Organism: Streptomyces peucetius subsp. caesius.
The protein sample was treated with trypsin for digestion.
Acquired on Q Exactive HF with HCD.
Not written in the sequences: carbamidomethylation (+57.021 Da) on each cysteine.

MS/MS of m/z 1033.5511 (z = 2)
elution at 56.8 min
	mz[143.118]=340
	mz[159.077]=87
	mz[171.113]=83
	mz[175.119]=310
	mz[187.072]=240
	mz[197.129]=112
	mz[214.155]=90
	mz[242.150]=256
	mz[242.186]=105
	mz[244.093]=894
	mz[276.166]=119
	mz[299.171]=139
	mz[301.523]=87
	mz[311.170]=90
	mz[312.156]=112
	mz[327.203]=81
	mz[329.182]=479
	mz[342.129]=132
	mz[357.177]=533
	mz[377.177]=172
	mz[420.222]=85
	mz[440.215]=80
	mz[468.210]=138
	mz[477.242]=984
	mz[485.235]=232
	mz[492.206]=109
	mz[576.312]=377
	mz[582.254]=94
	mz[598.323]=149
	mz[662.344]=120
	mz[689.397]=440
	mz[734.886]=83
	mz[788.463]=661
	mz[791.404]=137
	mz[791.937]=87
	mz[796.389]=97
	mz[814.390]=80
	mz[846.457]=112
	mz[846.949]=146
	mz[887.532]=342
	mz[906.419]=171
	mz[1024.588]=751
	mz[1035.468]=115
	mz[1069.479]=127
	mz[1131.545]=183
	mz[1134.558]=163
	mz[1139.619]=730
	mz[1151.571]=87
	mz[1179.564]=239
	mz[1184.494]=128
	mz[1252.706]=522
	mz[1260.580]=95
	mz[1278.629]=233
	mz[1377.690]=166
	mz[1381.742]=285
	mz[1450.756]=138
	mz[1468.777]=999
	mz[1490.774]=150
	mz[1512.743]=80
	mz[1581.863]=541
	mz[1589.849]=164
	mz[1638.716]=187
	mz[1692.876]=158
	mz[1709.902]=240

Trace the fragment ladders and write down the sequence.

The precursor sits at m/z 1033.5511 with charge 2+, so the neutral mass is 2065.088 Da.

y ions in order from the C-terminus, measured from water plus a proton (19.018):
y1 175.119: +156.101 = R
y2 276.166: +101.047 = T
y4 420.222: +144.056 = a gap that fits G + S (order open)
y5 477.242: +57.020 = G
y6 576.312: +99.070 = V
y7 689.397: +113.085 = L/I
y8 788.463: +99.066 = V
y9 887.532: +99.069 = V
y10 1024.588: +137.056 = H
y11 1139.619: +115.031 = D
y12 1252.706: +113.087 = L/I
y13 1381.742: +129.036 = E
y14 1468.777: +87.035 = S
y15 1581.863: +113.086 = L/I
y16 1709.902: +128.039 = Q
Step from the last y ion to MH+: 356.19 = residues left unassigned

Starting from a proton (1.007), the b series reads from the N-terminus:
b? 187.072: +186.065 = a gap that fits W, or A + D, or E + G (order open)
b? 244.093: +57.021 = G
b? 357.177: +113.084 = L/I
b? 485.235: +128.058 = Q
b? 598.323: +113.088 = L/I
b? 814.390: +216.067 = a gap that fits D + T, or E + S (order open)
b? 1179.564: +365.174 = residues left unassigned
b? 1278.629: +99.065 = V
b? 1377.690: +99.061 = V
b? 1490.774: +113.084 = L/I
b? 1589.849: +99.075 = V

These singly charged ions give only part of the sequence: <gap 186.065>GLQLSELDHVVLVG<gap 144.056>TR. Mass does not tell L from I, so L stands for either.

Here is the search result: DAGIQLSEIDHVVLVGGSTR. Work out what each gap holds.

The gap of 186.065 is DA, calculated 186.064.
The gap of 144.056 is GS, calculated 144.053.
Whole peptide: calculated 2065.080 Da, measured 2065.088.

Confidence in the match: 99%
What each peak is: 143.118 [internal GI-CO] | 159.077 [a2] | 171.113 [internal GI] | 175.119 [y1] | 187.072 [b2] | 214.155 [internal IQ-CO] | 242.150 [internal IQ] | 244.093 [b3] | 276.166 [y2] | 299.171 [internal GIQ] | 327.203 [internal LVGG] | 329.182 [a4] | 357.177 [b4] | 420.222 [y4] | 468.210 [b5-NH3] | 477.242 [y5] | 485.235 [b5] | 576.312 [y6] | 598.323 [b6] | 689.397 [y7] | 734.886 [y14^2+] | 788.463 [y8] | 796.389 [b8-H2O] | 814.390 [b8] | 846.457 [y16-H2O^2+] | 846.949 [y16-NH3^2+] | 887.532 [y9] | 1024.588 [y10] | 1139.619 [y11] | 1151.571 [a11] | 1179.564 [b11] | 1252.706 [y12] | 1278.629 [b12] | 1377.690 [b13] | 1381.742 [y13] | 1450.756 [y14-H2O] | 1468.777 [y14] | 1490.774 [b14] | 1581.863 [y15] | 1589.849 [b15] | 1692.876 [y16-NH3] | 1709.902 [y16]